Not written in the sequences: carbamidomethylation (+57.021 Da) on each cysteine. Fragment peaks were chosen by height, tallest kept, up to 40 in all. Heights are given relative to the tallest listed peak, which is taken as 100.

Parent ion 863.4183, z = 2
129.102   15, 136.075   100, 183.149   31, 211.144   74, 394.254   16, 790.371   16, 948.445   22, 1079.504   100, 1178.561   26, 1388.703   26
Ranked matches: {"SSYPLVMSAYSDHIR": "90%"}
Explained intensity: 93%
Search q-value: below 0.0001
Residues the ladder does not order: S1-Y3, P4-L5, S8-A9, Y10-R15
Matched peaks:
790.371,y6
948.445,y8
1079.504,y9
1178.561,y10
1388.703,y12
183.149,internal-PL-CO
211.144,internal-PL
136.075,imm Y

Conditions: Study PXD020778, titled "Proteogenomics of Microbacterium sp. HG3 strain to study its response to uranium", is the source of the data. The sample material stems from Microbacterium sp. Sample conditions: strain: HG3. The protein sample was treated with trypsin for digestion. Instrument of acquisition: Q Exactive HF.